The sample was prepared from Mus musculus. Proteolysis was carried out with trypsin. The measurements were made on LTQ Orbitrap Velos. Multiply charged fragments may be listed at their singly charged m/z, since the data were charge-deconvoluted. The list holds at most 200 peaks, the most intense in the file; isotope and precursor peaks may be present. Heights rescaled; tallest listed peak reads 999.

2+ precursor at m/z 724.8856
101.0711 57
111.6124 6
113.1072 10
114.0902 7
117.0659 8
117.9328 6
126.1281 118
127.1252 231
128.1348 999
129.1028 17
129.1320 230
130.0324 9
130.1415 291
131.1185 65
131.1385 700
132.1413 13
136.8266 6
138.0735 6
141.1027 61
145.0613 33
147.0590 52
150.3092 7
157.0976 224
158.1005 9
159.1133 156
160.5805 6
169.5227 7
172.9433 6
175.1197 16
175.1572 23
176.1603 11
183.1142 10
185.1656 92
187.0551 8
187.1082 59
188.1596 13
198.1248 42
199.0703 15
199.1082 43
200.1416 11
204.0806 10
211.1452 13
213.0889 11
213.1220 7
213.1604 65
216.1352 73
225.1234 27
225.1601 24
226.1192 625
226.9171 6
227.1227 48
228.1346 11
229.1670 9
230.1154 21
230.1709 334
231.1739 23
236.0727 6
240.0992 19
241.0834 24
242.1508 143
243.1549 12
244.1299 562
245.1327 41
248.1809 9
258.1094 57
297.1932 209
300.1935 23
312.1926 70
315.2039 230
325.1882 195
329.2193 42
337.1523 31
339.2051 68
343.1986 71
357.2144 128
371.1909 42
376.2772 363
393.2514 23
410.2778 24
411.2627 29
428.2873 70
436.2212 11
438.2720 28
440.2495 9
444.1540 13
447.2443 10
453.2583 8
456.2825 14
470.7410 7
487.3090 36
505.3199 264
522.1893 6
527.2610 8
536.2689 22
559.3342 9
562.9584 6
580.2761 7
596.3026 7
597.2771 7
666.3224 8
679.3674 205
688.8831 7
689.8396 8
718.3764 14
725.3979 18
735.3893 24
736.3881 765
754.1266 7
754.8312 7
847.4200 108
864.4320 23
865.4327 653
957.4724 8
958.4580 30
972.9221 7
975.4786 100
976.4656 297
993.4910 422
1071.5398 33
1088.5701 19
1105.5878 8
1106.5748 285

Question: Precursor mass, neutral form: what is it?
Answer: It comes to 1447.757 Da, via (m/z − 1.00728) × 2.

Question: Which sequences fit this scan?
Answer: VGSVLQEGC(pam)EK(tmt) (prob. 99%)

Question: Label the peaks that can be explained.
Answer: [(376.2772, "y1"), (505.3199, "y2"), (679.3674, "y3"), (736.3881, "y4"), (865.4327, "y5"), (993.4910, "y6"), (1106.5748, "y7"), (157.0976, "b2"), (244.1299, "b3"), (343.1986, "b4"), (456.2825, "b5"), (487.3090, "y2-18"), (718.3764, "y4-18"), (847.4200, "y5-18"), (975.4786, "y6-18"), (976.4656, "y6-17"), (1088.5701, "y7-18"), (226.1192, "b3-18"), (325.1882, "b4-18"), (438.2720, "b5-18"), (216.1352, "a3"), (315.2039, "a4"), (428.2873, "a5"), (117.0659, "int. GS-28"), (145.0613, "int. GS"), (159.1133, "int. SV-28"), (185.1656, "int. VL-28"), (187.1082, "int. SV"), (213.1604, "int. VL"), (230.1154, "int. QE-28"), (240.0992, "int. QE-18"), (242.1508, "int. LQ"), (258.1094, "int. QE"), (300.1935, "int. SVL"), (357.2144, "int. GSVL"), (371.1909, "int. LQE"), (101.0711, "imm Q"), (230.1709, "tag ion"), (126.1281, "tag reporter"), (127.1252, "tag reporter"), (128.1348, "tag reporter"), (129.1320, "tag reporter"), (130.1415, "tag reporter"), (131.1385, "tag reporter"), (132.1413, "tag reporter+i"), (158.1005, "b2+i"), (227.1227, "b3-18+i"), (231.1739, "tag ion+i"), (243.1549, "int. LQ+i"), (245.1327, "b3+i")]

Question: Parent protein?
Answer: Succinate dehydrogenase [ubiquinone] flavoprotein subunit, mitochondrial (Sdha, Q8K2B3), residues 528 to 538.

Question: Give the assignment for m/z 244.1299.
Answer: That peak, m/z 244.1299, is b3: the first 3 residues (VGS), charge 1+.

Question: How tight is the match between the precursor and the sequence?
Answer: The m/z calculates to 724.8845, so the error is +1.6 ppm.

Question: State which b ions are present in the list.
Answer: b2, b3, b4 and b5.